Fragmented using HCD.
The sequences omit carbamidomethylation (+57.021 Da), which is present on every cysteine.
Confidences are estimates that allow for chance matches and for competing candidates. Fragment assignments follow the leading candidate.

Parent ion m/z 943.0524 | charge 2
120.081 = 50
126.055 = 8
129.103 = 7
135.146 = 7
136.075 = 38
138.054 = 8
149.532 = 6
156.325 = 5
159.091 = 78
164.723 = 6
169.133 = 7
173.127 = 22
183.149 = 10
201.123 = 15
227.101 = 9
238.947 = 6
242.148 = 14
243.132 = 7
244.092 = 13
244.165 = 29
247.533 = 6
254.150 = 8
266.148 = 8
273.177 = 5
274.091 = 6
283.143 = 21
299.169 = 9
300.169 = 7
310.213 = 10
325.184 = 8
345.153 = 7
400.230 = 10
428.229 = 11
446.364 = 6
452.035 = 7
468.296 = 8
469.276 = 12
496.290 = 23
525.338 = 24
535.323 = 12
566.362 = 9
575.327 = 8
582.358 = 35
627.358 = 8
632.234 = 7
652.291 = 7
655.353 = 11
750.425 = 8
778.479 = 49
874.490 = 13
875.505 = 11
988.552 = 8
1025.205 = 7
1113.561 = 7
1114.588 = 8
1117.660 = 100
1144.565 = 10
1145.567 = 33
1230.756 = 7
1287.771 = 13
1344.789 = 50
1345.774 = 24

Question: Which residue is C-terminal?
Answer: Lysine (K)

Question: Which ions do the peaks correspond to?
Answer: y2 +PK = 244.165, y5 +PAL = 525.338, y6 +G = 582.358, y8 +PV = 778.479, y11 +PEL = 1117.660, y12 +L = 1230.756, y13 +G = 1287.771, y14 +G = 1344.789, b3 +GAL = 242.148, b4 +W = 428.229, b7 +LGG = 655.353, y1-H2O = 129.103, b8-H2O = 750.425, a7 = 627.358, int PE = 227.101, int EL = 243.132, int PVG = 254.150, int LW = 300.169, int LPV = 310.213, int GGLP = 325.184, int PVGPAL = 535.323, imm(W) = 159.091

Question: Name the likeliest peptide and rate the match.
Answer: GALWLGGLPELPVGPALPK (confidence 0.99)

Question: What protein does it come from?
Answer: Agrin (AGRN, O00468), residues 2012 to 2030.

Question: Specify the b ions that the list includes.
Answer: b3, b4 and b7.